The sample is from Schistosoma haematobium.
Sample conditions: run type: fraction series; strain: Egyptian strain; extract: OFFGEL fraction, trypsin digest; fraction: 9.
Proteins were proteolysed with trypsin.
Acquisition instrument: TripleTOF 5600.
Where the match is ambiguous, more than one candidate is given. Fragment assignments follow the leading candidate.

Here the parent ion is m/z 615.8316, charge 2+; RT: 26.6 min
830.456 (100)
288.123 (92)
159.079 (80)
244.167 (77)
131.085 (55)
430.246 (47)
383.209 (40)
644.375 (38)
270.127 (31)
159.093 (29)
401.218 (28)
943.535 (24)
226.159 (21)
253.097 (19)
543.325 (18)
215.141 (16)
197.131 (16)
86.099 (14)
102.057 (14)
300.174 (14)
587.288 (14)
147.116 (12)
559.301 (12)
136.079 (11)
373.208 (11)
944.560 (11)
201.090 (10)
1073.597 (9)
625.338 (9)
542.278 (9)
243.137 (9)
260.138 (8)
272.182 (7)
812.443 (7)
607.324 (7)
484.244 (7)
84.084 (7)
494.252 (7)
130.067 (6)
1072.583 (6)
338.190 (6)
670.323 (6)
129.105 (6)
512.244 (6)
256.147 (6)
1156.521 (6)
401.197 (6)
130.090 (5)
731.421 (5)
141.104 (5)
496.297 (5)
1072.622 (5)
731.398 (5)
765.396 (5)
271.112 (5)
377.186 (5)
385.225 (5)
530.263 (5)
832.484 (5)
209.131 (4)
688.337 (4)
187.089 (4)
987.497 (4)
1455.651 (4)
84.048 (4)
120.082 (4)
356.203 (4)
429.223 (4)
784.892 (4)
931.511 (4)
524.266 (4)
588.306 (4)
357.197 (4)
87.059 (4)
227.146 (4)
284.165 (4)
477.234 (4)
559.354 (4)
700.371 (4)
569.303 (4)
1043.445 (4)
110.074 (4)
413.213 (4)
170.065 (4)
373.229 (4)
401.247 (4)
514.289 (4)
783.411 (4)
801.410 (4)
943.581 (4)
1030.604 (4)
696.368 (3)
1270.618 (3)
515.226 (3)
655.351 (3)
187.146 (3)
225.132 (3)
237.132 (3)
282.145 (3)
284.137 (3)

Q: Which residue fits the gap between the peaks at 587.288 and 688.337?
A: Observed 101.049, residue mass 101.048, matched to threonine (T).

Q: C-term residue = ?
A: K (lysine).

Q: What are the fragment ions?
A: 244.167: y2 +PK; 430.246: y3 +W; 543.325: y4 +L; 644.375: y5 +T; 830.456: y6 +W; 943.535: y7 +I; 1072.583: y8 +E; 159.079: b2 +SA; 288.123: b3 +E; 401.197: b4 +I; 587.288: b5 +W; 688.337: b6 +T; 801.410: b7 +L; 987.497: b8 +W; 413.213: y3-NH3; 812.443: y6-H2O; 670.323: b6-H2O; 783.411: b7-H2O; 373.208: a4; 607.324: precursor-NH3 2+; 187.146: TL-CO internal; 215.141: TL internal; 256.147: WP-CO internal; 284.137: WP internal; 300.174: IW internal; 383.209: IWT-H2O internal; 401.218: IWT internal; 530.263: EIWT internal; 86.099: imm. L/I; 159.093: imm. W

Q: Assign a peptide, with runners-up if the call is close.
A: SAEIWTLWPK
ID confidence: near certain, 99%
Runners-up: n/a

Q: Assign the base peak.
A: At m/z 830.456: y6, corresponding to the last 6 residues (WTLWPK), charge 1+.

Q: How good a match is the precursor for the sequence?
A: The m/z should be 615.8295 in theory, so the error is +3.4 ppm.

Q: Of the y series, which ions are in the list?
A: y2, y3, y4, y5, y6, y7 and y8.